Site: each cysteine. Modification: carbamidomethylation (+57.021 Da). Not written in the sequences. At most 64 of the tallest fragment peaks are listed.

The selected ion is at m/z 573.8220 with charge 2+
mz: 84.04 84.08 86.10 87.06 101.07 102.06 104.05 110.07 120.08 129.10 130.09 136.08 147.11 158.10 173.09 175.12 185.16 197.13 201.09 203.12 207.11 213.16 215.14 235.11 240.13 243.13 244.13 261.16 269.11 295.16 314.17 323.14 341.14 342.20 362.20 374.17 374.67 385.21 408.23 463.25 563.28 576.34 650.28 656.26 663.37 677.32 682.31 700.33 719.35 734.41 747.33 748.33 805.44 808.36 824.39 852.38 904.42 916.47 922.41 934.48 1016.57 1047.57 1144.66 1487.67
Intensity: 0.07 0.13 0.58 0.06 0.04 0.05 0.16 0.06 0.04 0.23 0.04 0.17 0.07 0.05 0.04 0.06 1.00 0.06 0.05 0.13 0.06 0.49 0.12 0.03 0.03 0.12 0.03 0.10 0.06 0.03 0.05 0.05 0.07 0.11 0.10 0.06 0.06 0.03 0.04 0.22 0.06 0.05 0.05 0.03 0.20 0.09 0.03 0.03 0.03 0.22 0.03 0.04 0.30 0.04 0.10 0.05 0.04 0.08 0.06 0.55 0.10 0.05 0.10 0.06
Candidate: VLEAASITTNK
ID confidence: 0.99
Modified residues: none; Calculated monoisotopic mass: 1145.6292 Da; Precursor error: +0.2 ppm; Neutral mass: 1145.629 Da; Residues whose order the peaks leave open: none
Fragment assignments:
  185.16 a2
  86.10 imm(L/I)
  934.48 y9
  213.16 b2
  805.44 y8
  129.10 y1-H2O
  463.25 y4
  734.41 y7
  663.37 y6
  84.08 imm(K-NH3)
  215.14 int IT
  243.13 int LE
  342.20 b3
  362.20 y3
  261.16 y2
  916.47 y9-H2O
  147.11 y1
  84.04 imm(E-H2O)
  87.06 imm(N)
  197.13 int IT-H2O
  576.34 y5
  314.17 int LEA
  1047.57 y10
  201.09 int EA
  102.06 imm(E)
  173.09 int EA-CO
  130.09 y1-NH3
  244.13 y2-NH3
  385.21 int LEAA

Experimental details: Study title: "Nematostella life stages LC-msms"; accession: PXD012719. Sampled organism(s): Nematostella vectensis. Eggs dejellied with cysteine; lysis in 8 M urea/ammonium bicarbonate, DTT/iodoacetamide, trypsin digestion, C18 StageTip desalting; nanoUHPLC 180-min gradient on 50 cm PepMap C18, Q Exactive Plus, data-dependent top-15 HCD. Protease used: trypsin. The software merged each recognised isotope cluster into one peak at charge 1.